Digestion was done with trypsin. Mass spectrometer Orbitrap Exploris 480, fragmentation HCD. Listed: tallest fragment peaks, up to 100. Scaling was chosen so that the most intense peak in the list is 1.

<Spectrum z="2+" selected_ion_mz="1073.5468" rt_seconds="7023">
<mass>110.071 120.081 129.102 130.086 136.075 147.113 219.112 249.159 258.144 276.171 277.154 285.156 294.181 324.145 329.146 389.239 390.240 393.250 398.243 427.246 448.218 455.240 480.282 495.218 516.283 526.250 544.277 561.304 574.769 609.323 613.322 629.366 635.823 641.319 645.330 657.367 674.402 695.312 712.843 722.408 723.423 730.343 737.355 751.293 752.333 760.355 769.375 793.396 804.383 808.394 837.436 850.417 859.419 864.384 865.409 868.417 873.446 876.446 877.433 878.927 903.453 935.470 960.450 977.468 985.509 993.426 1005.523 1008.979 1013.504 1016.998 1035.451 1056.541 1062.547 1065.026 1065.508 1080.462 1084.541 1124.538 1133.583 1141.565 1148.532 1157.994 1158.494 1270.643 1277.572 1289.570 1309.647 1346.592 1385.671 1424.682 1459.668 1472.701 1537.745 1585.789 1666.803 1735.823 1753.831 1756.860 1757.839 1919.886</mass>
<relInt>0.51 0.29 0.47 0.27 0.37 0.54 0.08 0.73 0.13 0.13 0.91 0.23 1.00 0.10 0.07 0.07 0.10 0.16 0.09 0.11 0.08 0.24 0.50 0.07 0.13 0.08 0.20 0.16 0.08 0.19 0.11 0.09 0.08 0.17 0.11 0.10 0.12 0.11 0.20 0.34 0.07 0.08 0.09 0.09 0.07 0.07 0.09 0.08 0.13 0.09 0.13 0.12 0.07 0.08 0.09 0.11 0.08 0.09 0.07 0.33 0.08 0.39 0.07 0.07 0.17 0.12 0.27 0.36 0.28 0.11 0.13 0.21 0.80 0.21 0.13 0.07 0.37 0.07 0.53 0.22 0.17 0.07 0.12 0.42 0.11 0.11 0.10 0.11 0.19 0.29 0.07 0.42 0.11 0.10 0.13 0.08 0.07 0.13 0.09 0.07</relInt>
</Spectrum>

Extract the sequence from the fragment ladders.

The precursor m/z of 1073.5468 at charge 2+ translates to a neutral mass of 2145.079 Da.

Take water plus a proton (19.018) as the start and read the y series from the C-terminus:
y1 147.113: +128.095 = K
y2 294.181: +147.068 = F
y3 393.250: +99.069 = V
y4 480.282: +87.032 = S
y5 609.323: +129.041 = E
y6 722.408: +113.085 = L/I
y7 837.436: +115.028 = D
y9 1005.523: +168.087 = tentatively A + P, order unknown
y10 1062.547: +57.024 = G
y11 1133.583: +71.036 = A
y12 1270.643: +137.060 = H
y13 1385.671: +115.028 = D
y14 1472.701: +87.030 = S
y15 1585.789: +113.088 = L/I
y17 1756.860: +171.071 = tentatively G + N, order unknown
Interval from the last y ion to the full peptide (MH+): 389.23 = residues not identified by this step

b ions read from the N-terminal end; the starting point is a proton (1.007):
b2 277.154: +276.147 = tentatively L/I + Y, order unknown
b3 390.240: +113.086 = L/I
b5 561.304: +171.064 = tentatively G + N, order unknown
b? 876.446: +315.142 = residues not identified by this step
b? 1013.504: +137.058 = H
b? 1084.541: +71.037 = A
b? 1141.565: +57.024 = G
b? 1309.647: +168.082 = tentatively A + P, order unknown
b? 1424.682: +115.035 = D
b? 1666.803: +242.121 = tentatively E + L/I, or K + N, or N + Q, order unknown
b? 1753.831: +87.028 = S
Interval from the last b ion to the full peptide (MH+ less H2O): 374.24 = residues not identified by this step

Result: [276.147 Da]L[171.064 Da]LSDHAG[168.082 Da]DLESVFK, incomplete where a mass is shown. Read L as L or I.

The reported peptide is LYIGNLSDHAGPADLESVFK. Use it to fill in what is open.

The gap of 276.147 is LY, calculated 276.147.
The gap of 171.064 is GN, calculated 171.064.
The gap of 168.082 is PA, calculated 168.090.
The peptide's calculated mass is 2145.074 Da.

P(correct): 99%
Marked peaks: 147.113 y1; 294.181 y2; 393.250 y3; 480.282 y4; 609.323 y5; 722.408 y6; 837.436 y7; 1005.523 y9; 1062.547 y10; 1133.583 y11; 1270.643 y12; 635.823 y12^2; 1385.671 y13; 1472.701 y14; 1585.789 y15; 793.396 y15^2; 850.417 y16^2; 1756.860 y17; 878.927 y17^2; 935.470 y18^2; 1016.998 y19^2; 277.154 b2; 390.240 b3; 561.304 b5; 876.446 b8; 1013.504 b9; 1084.541 b10; 1141.565 b11; 1309.647 b13; 1424.682 b14; 712.843 b14^2; 1666.803 b16; 1753.831 b17; 129.102 y1-18; 130.086 y1-17; 276.171 y2-18; 544.277 b5-17; 859.419 b8-17; 1124.538 b11-17; 1735.823 b17-18; 868.417 b17-18^2; 249.159 a2; 985.509 a9; 1056.541 a10; 1065.026 p-17^2; 285.156 int. IGN; 398.243 int. IGNL; 448.218 int. YIGN; 526.250 int. PADLE; 110.071 immonium H; 120.081 immonium F; 136.075 immonium Y
Probably mixed in: AFVHWYVGEGMEEGEFSEAREDMAALEK [z=3] - 219.112 b2; 389.239 y3; 455.240 b4; 641.319 b5; 804.383 b6; 903.453 b7; 1277.572 b11